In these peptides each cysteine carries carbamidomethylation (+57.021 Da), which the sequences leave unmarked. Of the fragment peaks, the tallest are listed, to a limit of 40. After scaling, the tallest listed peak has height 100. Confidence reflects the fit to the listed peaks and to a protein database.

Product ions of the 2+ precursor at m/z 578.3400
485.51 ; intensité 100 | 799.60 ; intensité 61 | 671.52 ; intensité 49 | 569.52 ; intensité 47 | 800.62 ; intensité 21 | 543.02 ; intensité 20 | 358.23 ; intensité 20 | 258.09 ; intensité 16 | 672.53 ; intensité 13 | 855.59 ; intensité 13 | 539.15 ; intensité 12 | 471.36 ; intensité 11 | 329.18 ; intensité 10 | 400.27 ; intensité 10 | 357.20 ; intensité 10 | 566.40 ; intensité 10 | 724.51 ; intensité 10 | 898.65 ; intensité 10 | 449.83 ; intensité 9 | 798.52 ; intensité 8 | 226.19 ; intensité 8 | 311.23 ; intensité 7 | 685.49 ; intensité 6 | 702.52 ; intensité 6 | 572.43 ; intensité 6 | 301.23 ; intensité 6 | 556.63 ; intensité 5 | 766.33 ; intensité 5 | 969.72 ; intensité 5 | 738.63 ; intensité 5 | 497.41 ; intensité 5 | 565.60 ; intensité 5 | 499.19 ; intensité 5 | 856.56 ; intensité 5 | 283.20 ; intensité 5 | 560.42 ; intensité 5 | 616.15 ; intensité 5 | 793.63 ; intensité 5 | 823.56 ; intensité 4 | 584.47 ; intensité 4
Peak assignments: [(329.18, "a3"), (357.20, "y3 or b3"), (400.27, "y7^2+ or b7^2+"), (471.36, "b4"), (485.51, "y4"), (566.40, "b5-H2O"), (569.52, "p-H2O^2+"), (572.43, "y5"), (584.47, "b5"), (671.52, "b6"), (672.53, "b6 M+1"), (685.49, "y6"), (799.60, "y7"), (800.62, "y7 M+1")]
Candidate peptides: {"IKDNLSQPLK": 0.90}
Formula: C51H90N14O16
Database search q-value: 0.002
Protein: Uncharacterized HTH-type transcriptional regulator YfiF (yfiF, P54722)
Organism: Bacillus subtilis
Precursor neutral mass: 1154.665 Da
Residues the ladder does not order: I1-D3, Q7-K10

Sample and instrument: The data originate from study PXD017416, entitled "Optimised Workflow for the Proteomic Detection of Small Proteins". Origin (species): Bacillus subtilis subsp. subtilis str. 168. The digest was prepared with trypsin. Frag. method: CID. Low-resolution MS/MS; allow 0.5 m/z on fragment masses.